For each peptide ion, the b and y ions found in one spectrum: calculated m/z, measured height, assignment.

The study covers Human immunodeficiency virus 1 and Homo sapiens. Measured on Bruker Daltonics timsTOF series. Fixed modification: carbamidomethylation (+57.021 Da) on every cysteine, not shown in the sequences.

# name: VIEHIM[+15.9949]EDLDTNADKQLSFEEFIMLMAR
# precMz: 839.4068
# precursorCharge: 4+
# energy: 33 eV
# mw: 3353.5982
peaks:
<mz>246.156</mz><i>231</i> <y2>
<mz>311.164</mz><i>288</i> <y5^2>
<mz>377.197</mz><i>269</i> <y3>
<mz>441.240</mz><i>241</i> <y7^2>
<mz>479.261</mz><i>132</i> <b4>
<mz>490.281</mz><i>406</i> <y4>
<mz>492.229</mz><i>297</i> <b8^2>
<mz>505.762</mz><i>156</i> <y8^2>
<mz>570.283</mz><i>255</i> <y9^2>
<mz>592.345</mz><i>132</i> <b5>
<mz>606.284</mz><i>160</i> <b10^2>
<mz>621.321</mz><i>1000</i> <y5>
<mz>643.817</mz><i>269</i> <y10^2>
<mz>734.405</mz><i>651</i> <y6>
<mz>739.381</mz><i>170</i> <b6>
<mz>806.862</mz><i>226</i> <b14^2>
<mz>881.474</mz><i>226</i> <y7>
<mz>929.466</mz><i>406</i> <y15^2>
<mz>934.938</mz><i>260</i> <b16^2>
<mz>991.480</mz><i>198</i> <b17^2>
<mz>1010.516</mz><i>278</i> <y8>
<mz>1022.006</mz><i>184</i> <y17^2>
<mz>1034.996</mz><i>146</i> <b18^2>
<mz>1072.529</mz><i>104</i> <y18^2>
<mz>1108.531</mz><i>288</i> <b19^2>
<mz>1139.559</mz><i>137</i> <y9>
<mz>1173.052</mz><i>193</i> <b20^2>
<mz>1211.561</mz><i>127</i> <b10>
<mz>1237.573</mz><i>443</i> <b21^2>
<mz>1311.107</mz><i>255</i> <b22^2>
<mz>1312.609</mz><i>255</i> <b11>
<mz>1367.649</mz><i>316</i> <b23^2>
<mz>1373.659</mz><i>132</i> <y11>
<mz>1489.712</mz><i>175</i> <b25^2>

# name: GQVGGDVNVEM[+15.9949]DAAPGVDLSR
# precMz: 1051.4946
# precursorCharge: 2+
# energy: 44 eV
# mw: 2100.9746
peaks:
<mz>342.177</mz><i>814</i> <b4>
<mz>375.235</mz><i>586</i> <y3>
<mz>490.262</mz><i>400</i> <y4>
<mz>514.226</mz><i>671</i> <b6>
<mz>589.330</mz><i>443</i> <y5>
<mz>613.294</mz><i>386</i> <b7>
<mz>646.352</mz><i>614</i> <y6>
<mz>727.337</mz><i>614</i> <b8>
<mz>743.405</mz><i>857</i> <y7>
<mz>814.442</mz><i>843</i> <y8>
<mz>826.405</mz><i>814</i> <b9>
<mz>885.479</mz><i>1000</i> <y9>
<mz>1000.506</mz><i>686</i> <y10>
<mz>1147.541</mz><i>428</i> <y11>
<mz>1217.510</mz><i>371</i> <b12>
<mz>1276.584</mz><i>514</i> <y12>
<mz>1288.547</mz><i>414</i> <b13>
<mz>1359.584</mz><i>600</i> <b14>
<mz>1489.695</mz><i>400</i> <y14>